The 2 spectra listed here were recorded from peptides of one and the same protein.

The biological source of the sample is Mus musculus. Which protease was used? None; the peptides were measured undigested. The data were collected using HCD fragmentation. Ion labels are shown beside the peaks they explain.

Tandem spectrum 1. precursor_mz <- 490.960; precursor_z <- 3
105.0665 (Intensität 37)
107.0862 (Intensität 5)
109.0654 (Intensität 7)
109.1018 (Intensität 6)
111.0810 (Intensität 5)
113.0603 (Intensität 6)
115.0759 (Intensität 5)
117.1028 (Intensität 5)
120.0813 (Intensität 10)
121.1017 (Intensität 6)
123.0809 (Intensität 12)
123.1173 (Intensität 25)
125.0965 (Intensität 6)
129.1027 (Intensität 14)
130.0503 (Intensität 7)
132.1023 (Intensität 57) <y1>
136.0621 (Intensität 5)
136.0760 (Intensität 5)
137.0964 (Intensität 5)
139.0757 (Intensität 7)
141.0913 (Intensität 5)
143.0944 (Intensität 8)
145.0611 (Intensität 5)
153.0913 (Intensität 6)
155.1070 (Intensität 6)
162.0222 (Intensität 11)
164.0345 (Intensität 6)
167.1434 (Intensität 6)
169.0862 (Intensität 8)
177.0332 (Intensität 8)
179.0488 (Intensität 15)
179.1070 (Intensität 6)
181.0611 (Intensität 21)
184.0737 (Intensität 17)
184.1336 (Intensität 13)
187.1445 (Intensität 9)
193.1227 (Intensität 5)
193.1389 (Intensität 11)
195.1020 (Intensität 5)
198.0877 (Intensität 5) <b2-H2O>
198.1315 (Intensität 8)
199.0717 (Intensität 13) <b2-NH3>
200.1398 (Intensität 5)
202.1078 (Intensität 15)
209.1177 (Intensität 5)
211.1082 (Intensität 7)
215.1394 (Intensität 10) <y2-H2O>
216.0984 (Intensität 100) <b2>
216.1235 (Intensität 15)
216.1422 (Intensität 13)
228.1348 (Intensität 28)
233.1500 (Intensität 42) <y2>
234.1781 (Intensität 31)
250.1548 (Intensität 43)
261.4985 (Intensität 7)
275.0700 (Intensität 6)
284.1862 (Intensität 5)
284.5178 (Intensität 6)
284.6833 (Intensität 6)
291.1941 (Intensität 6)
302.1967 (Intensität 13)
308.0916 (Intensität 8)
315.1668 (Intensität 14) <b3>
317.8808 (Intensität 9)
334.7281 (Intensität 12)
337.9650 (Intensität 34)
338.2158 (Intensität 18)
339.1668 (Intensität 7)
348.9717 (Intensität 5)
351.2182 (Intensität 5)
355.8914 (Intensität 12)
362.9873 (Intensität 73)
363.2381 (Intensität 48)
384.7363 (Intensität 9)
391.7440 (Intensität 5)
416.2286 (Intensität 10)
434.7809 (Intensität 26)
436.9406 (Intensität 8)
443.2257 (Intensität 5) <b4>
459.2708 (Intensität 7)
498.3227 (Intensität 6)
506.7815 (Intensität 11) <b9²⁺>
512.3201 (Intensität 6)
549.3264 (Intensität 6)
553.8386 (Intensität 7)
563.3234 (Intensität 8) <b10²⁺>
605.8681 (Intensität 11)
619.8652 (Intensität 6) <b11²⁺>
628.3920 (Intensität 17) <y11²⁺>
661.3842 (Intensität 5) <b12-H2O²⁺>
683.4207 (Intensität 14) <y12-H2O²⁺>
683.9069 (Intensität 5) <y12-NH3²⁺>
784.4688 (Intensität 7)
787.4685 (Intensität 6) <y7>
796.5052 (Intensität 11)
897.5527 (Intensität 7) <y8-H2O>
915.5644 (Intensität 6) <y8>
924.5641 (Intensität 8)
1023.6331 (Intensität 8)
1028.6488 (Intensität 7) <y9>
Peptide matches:
  SQVQLKGRDLLTL, probability 99%

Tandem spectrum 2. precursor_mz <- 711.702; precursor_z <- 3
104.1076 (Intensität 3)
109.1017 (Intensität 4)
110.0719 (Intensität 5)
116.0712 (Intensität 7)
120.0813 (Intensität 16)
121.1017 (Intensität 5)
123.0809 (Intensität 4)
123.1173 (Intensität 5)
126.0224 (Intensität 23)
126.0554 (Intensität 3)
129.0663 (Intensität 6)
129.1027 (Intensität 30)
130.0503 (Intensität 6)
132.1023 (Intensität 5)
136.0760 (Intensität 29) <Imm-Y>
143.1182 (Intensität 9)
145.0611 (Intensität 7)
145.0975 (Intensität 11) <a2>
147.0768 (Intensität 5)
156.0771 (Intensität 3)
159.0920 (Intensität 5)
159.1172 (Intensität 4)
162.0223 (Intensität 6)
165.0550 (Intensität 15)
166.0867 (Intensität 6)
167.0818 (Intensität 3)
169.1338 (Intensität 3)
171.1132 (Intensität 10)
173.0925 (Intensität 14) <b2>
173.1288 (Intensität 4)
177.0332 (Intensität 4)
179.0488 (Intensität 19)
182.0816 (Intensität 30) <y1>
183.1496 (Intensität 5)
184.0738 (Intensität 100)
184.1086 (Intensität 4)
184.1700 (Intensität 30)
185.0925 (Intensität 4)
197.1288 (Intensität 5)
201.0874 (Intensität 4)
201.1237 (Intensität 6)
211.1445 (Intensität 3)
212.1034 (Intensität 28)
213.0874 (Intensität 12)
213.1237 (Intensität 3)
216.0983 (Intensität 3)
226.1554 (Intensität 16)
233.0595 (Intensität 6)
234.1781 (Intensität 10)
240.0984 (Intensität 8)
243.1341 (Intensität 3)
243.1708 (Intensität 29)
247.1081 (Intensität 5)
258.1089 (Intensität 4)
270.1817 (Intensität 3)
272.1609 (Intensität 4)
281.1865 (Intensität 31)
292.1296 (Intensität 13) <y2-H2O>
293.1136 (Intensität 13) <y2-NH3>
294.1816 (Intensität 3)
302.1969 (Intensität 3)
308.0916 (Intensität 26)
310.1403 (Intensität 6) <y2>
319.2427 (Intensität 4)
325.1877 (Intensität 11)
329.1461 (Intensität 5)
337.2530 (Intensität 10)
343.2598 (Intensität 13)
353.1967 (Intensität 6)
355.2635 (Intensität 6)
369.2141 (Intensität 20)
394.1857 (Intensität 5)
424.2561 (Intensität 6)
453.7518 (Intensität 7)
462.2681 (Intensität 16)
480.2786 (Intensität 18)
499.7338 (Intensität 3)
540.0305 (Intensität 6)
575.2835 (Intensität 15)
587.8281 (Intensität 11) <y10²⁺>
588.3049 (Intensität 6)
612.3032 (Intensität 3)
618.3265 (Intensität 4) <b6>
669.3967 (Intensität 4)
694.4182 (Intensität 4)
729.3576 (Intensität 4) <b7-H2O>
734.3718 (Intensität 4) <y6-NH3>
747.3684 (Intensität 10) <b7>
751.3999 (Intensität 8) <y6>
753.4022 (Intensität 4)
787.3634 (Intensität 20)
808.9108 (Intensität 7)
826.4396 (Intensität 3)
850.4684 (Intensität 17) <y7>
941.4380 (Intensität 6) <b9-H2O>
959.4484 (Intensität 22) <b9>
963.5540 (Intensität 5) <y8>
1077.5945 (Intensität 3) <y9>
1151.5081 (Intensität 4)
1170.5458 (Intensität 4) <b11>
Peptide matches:
  ATPKGYEPDPNIVKLAEQY, probability 99%

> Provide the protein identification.
Ornithine transcarbamylase, mitochondrial (Otc, P11725).

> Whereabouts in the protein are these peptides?
SQVQLKGRDLLTL (33-45), ATPKGYEPDPNIVKLAEQY (218-236).

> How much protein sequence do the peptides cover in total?
32 of 354 residues, which is 9%.